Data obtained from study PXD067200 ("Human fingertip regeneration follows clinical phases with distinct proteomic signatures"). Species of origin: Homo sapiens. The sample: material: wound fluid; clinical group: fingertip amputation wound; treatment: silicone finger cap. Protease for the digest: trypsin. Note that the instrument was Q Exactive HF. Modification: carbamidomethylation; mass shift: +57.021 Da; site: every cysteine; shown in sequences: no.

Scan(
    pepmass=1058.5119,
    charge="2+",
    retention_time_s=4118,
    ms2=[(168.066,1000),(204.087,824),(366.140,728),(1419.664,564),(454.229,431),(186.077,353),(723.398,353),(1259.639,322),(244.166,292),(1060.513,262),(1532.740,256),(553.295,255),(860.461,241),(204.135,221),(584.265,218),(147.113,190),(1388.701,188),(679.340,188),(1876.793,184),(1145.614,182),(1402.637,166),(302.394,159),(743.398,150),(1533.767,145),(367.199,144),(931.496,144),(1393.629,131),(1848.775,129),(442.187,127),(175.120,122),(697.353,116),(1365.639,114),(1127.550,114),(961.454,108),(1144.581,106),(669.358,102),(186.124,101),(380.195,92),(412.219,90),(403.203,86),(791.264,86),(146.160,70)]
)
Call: GDSGGPLLCNN(deam)VAHGIVSYGK
Reliability: 55%
Runners-up: GDSGGPLLCN(deam)NVAHGIVSYGK (40%)
Same sequence; the site is what is uncertain.
From protein: Cathepsin G (CTSG, P08311)
Annotation under the best match: 147.11 -> y1, 186.12 -> y2-H2O, 204.14 -> y2, 367.20 -> y3, 454.23 -> y4, 553.30 -> y5, 584.27 -> b7, 669.36 -> a8, 679.34 -> b8-H2O, 697.35 -> b8, 723.40 -> y7, 860.46 -> y8, 931.50 -> y9, 1145.61 -> y11, 1259.64 -> y12, 1393.63 -> b14, 1402.64 -> y13-NH3, 1419.66 -> y13, 1532.74 -> y14